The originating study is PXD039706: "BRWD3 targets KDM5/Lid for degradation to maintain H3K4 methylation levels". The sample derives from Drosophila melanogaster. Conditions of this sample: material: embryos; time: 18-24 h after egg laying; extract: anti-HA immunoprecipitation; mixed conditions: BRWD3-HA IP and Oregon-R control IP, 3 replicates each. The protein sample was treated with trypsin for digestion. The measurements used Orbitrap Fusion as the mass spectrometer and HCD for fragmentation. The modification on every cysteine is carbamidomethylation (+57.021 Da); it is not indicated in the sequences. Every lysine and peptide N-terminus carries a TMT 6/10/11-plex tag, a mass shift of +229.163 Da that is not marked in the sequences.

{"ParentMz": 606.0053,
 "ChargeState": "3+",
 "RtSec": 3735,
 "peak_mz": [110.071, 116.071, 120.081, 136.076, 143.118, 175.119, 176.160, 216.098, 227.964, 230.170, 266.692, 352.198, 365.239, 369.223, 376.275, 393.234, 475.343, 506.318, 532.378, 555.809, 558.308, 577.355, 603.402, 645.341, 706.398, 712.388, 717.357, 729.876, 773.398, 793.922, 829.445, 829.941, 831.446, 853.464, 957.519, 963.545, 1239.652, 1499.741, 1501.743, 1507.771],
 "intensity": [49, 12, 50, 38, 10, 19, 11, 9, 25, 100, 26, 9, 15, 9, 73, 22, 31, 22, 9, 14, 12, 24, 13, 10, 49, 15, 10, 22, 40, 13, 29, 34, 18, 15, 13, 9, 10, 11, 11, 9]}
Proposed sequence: YLAEFATGSDRK
Probability: 99%
Mods: only the fixed ones
Calculated monoisotopic mass: 1814.9932 Da
Precursor mass error: +0.5 ppm
Matched intensity: 53%
Precursor neutral mass: 1814.994 Da
Order not fixed by the main ion series: A6-D10
Peaks accounted for: 230.170 whole tag, 376.275 y1, 120.081 imm F, 706.398 b4, 136.076 imm Y, 266.692 y2++, 577.355 b3, 393.234 b1, 506.318 b2, 712.388 y11++, 365.239 a1, 853.464 b5, 555.809 y8++, 1239.652 y9, 963.545 y7, 532.378 y2